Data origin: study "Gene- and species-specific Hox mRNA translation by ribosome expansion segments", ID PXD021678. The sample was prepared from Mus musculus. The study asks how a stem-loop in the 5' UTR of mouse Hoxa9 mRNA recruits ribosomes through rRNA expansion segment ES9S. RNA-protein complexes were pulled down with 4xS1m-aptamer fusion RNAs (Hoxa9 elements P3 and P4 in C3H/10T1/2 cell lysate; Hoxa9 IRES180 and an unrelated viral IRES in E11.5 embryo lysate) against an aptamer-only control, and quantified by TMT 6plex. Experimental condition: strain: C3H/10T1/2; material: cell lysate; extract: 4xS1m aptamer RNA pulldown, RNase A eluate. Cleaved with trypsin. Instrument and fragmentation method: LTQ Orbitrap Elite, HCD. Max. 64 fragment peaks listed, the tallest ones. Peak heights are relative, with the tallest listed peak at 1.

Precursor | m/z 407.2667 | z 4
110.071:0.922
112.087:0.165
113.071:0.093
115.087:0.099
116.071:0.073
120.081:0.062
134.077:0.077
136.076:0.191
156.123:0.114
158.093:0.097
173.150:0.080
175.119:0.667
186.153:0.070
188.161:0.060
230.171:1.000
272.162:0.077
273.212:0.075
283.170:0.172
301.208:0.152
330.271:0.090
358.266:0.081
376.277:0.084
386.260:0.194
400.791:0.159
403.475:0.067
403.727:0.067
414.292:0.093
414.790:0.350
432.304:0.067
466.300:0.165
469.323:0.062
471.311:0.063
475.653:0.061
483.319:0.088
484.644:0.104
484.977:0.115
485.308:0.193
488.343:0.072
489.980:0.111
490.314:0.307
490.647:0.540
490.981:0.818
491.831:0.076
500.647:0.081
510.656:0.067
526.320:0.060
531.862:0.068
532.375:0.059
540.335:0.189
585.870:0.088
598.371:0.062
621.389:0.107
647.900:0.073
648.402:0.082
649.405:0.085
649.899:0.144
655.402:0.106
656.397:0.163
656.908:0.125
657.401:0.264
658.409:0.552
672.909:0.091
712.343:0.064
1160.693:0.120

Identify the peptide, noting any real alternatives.
1) (tmt)-ALGK(tmt)HK(tmt)ER | high

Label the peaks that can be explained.
110.07  imm(H)
112.09  imm(R-NH3)
158.09  y1-NH3
175.12  y1
230.17  cleaved tag
273.21  a1
301.21  b1
414.29  b2
414.79  b4++
471.31  b3
483.32  b5++
484.64  b7+++
484.98  b7+++ iso1
485.31  b7+++ iso2
598.37  y6-NH3++

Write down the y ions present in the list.
y1.